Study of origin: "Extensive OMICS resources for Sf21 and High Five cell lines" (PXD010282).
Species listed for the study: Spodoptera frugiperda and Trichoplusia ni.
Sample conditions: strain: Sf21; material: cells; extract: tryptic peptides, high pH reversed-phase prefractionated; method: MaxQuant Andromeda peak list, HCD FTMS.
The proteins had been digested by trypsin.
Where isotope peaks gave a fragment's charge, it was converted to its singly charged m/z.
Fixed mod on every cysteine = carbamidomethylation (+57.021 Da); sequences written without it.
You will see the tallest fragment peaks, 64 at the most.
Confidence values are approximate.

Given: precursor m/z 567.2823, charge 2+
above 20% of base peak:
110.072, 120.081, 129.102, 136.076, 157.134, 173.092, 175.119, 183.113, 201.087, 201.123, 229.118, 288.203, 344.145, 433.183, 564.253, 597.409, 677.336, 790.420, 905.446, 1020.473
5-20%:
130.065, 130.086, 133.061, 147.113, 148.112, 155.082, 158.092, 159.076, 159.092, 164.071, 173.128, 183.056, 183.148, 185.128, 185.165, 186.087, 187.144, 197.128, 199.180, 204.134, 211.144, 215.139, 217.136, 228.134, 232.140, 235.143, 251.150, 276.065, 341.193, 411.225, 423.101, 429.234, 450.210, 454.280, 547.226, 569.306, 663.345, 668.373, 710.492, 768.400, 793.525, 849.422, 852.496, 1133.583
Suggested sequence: LDDLLNW[Dioxidation]GR (0.90)
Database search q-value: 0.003 | Observed mass: 1132.550 Da
Marked peaks: [(175.119, "y1+"), (232.140, "y2+"), (450.210, "y3+"), (564.253, "y4+"), (677.336, "y5+"), (790.420, "y6+"), (905.446, "y7+"), (1020.473, "y8+"), (229.118, "b2+"), (344.145, "b3+"), (158.092, "y1-NH3+"), (433.183, "y3-NH3+"), (547.226, "y4-NH3+"), (201.123, "a2+"), (228.134, "int LN"), (159.092, "Imm-W")]